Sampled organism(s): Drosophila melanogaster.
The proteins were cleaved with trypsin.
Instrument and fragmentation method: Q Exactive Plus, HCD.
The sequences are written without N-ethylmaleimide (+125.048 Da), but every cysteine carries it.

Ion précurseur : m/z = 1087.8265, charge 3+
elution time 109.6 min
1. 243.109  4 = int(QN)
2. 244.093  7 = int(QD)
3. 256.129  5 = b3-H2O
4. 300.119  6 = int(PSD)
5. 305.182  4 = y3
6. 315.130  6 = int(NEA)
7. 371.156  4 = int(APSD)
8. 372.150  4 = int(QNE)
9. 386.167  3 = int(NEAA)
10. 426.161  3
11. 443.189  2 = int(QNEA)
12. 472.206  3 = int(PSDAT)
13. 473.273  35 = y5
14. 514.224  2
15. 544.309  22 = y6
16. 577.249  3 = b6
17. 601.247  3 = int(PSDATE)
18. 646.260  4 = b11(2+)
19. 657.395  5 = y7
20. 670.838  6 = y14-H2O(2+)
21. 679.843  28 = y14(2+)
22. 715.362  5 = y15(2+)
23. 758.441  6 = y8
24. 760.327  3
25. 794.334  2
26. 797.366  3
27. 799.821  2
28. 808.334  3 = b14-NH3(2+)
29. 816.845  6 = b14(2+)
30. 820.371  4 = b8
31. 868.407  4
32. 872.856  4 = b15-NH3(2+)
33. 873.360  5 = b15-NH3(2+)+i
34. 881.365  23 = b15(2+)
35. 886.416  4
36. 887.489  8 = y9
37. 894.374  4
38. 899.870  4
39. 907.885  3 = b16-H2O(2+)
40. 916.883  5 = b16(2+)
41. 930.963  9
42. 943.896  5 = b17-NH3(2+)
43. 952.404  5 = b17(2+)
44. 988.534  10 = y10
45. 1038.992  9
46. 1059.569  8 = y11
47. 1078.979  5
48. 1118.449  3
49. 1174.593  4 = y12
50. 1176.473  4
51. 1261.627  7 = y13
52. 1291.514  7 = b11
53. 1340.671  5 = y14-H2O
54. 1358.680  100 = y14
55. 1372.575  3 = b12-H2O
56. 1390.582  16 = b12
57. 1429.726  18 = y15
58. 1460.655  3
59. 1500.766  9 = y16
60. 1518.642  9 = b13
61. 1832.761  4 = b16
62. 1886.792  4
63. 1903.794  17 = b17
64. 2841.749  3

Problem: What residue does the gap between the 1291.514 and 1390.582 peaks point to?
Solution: The distance between the peaks is 99.068, which fits the residue mass of valine (V), 99.068.

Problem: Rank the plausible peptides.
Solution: SSVSDTKDCQDVQNEAAPSDATETIAPASAK
Probability: 0.99
Other candidates: none